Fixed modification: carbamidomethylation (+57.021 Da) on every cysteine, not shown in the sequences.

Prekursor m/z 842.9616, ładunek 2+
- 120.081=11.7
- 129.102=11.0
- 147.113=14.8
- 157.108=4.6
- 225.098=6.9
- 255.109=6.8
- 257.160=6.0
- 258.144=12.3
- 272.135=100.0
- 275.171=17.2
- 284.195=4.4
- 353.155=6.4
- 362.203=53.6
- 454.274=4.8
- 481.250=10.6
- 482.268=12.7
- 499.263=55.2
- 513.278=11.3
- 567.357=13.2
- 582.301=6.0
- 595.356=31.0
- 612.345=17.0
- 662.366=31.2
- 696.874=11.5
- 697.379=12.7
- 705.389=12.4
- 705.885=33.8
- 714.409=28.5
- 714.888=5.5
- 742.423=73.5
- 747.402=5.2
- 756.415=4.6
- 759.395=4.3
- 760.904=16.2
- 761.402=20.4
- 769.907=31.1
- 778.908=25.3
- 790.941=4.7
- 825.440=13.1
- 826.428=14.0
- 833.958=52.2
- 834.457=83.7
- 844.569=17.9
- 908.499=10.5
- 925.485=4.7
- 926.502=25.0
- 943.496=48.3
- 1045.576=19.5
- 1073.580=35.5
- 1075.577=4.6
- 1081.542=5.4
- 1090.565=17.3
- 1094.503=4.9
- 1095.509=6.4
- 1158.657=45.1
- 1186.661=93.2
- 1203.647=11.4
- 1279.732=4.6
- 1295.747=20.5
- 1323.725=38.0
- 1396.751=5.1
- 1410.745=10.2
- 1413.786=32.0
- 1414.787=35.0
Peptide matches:
  RDPILFPSFIHSQK (confident, 99%)
Calculated monoisotopic mass: 1683.9097 Da
Mass error: -0.6 ppm
Protein: Catalase (CAT, P04040)
Measured neutral mass: 1683.909 Da
Explained peaks: {"immonium F": 120.081, "y_1-H2O": 129.102, "y_1": 147.113, "int. HS": 225.098, "b_2-NH3": 255.109, "y_2-H2O": 257.160, "y_2-NH3": 258.144, "b_2": 272.135, "y_2": 275.171, "int. HSQ": 353.155, "y_3": 362.203, "a_4": 454.274, "y_4-H2O": 481.250, "b_4": 482.268, "y_4": 499.263, "a_5": 567.357, "int. PSFIH": 582.301, "b_5": 595.356, "y_5": 612.345, "b_11++": 662.366, "b_12-H2O++": 696.874, "b_12-H2O++ 13C": 697.379, "b_12++": 705.885, "b_6": 742.423, "b_13-H2O++": 760.904, "b_13-NH3++": 761.402, "b_13++": 769.907, "precursor-H2O++": 833.958, "precursor-NH3++": 834.457, "b_8-H2O": 908.499, "y_8-H2O": 925.485, "b_8": 926.502, "y_8": 943.496, "a_9": 1045.576, "b_9": 1073.580, "y_9": 1090.565, "b_10": 1186.661, "y_10": 1203.647, "b_11": 1323.725, "y_12-NH3": 1396.751, "b_12": 1410.745, "y_12": 1413.786, "y_12 13C": 1414.787}

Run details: This sample is of Homo sapiens origin. Ion dissociation was performed by HCD.